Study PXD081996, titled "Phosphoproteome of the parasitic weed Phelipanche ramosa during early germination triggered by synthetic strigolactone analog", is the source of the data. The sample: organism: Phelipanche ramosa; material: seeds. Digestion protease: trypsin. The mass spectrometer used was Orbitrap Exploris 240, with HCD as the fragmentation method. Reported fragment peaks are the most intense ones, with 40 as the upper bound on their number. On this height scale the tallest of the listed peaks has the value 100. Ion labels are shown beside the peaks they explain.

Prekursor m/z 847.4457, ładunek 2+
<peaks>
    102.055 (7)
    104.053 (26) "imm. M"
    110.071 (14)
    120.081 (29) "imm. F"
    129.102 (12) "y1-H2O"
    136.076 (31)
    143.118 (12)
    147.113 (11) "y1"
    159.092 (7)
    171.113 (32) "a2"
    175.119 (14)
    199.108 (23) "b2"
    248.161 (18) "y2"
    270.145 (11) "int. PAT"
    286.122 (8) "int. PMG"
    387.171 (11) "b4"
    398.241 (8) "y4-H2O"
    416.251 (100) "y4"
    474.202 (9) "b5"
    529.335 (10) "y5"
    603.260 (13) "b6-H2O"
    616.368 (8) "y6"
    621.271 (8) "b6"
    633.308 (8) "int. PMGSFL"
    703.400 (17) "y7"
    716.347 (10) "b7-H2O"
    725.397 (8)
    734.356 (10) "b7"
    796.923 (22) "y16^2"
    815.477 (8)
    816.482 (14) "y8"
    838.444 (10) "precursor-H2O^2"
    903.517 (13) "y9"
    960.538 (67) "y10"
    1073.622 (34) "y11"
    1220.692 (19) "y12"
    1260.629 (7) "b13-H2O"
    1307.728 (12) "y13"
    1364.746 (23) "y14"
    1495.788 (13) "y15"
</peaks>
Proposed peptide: TPMGSFLGSLSSLPATK
Match probability: 0.99
Other candidates: n/a
Chemical formula: C75H124N18O24S
Calculated mass: 1692.8757 Da
Mass error: +0.7 ppm
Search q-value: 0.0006
Measured neutral mass: 1692.877 Da
Residues whose order the peaks leave open: P14-A15